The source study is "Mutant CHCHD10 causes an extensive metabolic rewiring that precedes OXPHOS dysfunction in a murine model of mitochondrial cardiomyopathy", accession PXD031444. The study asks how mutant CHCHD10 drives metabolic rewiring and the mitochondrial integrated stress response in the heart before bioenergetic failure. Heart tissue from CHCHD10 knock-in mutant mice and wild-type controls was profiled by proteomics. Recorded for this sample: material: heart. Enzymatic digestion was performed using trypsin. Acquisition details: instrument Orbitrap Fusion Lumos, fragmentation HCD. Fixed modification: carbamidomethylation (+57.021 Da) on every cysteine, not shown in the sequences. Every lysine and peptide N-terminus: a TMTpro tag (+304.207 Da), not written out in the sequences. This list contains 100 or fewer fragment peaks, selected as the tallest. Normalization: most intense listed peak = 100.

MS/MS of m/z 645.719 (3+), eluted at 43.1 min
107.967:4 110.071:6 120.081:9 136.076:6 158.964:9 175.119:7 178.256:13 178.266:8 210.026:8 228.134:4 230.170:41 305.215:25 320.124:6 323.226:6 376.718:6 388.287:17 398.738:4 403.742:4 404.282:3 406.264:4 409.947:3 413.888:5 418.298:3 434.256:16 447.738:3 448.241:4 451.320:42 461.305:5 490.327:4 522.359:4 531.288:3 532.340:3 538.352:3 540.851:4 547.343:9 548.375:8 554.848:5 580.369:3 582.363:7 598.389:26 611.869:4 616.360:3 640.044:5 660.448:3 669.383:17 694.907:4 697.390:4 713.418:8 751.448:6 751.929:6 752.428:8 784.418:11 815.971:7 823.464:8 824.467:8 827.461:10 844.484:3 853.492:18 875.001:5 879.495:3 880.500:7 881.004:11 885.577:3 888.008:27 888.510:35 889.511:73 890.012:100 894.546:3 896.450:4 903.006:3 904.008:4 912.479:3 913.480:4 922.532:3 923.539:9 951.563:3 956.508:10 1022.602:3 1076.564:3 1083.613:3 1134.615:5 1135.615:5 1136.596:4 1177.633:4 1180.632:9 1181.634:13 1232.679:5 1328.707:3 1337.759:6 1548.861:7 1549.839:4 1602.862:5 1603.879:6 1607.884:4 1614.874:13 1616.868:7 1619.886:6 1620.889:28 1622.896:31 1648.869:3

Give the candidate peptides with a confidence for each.
EIKENDFK (99%)

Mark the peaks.
immonium F 120.081; tag ion 305.215; a1 406.264; b1 434.256; y1 451.320; b3^2+ 490.327; b2 547.343; b4^2+ 554.848; y2 598.389; b5^2+ 611.869; parent-NH3^3+ 640.044; b6^2+ 669.383; y6^2+ 694.907; y3 713.418; y7^2+ 751.448; y4 827.461; y5 956.508; b6 1337.759

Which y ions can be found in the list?
y1, y2, y3, y4, y5, y6 and y7.

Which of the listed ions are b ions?
b1, b2, b3, b4, b5 and b6.

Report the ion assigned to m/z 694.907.
At m/z 694.907: y6^2+, corresponding to the last 6 residues (KENDFK), charge 2+.

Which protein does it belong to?
Asporin (Aspn, Q99MQ4), residues 109 to 116.